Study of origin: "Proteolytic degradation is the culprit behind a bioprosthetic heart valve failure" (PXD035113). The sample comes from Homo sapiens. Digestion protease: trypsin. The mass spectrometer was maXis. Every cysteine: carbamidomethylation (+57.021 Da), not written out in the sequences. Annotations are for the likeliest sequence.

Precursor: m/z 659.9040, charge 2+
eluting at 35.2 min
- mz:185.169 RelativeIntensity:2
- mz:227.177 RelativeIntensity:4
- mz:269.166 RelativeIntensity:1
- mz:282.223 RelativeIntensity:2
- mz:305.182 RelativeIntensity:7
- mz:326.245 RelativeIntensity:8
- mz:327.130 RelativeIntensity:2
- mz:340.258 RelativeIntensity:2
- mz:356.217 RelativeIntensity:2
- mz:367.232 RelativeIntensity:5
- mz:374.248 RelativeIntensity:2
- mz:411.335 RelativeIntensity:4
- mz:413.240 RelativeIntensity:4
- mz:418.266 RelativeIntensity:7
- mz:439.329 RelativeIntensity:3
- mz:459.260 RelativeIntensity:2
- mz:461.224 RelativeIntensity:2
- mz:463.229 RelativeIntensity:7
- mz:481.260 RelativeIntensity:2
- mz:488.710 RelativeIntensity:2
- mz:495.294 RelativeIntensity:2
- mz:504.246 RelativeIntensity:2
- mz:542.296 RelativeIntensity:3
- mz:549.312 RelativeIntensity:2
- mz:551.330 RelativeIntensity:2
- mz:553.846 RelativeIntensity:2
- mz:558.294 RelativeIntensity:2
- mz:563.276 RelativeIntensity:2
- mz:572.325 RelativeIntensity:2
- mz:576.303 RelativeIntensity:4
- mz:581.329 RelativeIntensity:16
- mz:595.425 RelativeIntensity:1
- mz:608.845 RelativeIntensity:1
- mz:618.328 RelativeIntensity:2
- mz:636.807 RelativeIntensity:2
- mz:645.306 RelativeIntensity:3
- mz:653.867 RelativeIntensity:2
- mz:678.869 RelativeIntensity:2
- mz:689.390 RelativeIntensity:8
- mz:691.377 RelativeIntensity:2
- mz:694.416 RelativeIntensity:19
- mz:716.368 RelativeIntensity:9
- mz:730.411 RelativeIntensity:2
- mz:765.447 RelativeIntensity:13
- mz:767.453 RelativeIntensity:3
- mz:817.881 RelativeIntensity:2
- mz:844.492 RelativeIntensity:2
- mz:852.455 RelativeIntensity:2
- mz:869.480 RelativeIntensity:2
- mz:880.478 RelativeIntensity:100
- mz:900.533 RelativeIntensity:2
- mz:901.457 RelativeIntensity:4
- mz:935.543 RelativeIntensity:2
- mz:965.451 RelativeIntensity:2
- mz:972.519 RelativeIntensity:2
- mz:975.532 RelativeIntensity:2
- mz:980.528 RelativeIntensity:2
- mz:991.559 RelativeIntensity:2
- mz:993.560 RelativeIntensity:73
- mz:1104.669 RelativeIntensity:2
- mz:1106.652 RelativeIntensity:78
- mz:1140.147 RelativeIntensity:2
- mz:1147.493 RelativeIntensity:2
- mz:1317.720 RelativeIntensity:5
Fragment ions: 326.245 [b3]; 340.258 [internal-LLL]; 439.329 [b4]; 880.478 [y7]; 993.560 [y8]; 1106.652 [y9]
Putative peptide: VLLLTTEVFRK
ID confidence: doubtful
Measured neutral mass: 1317.793 Da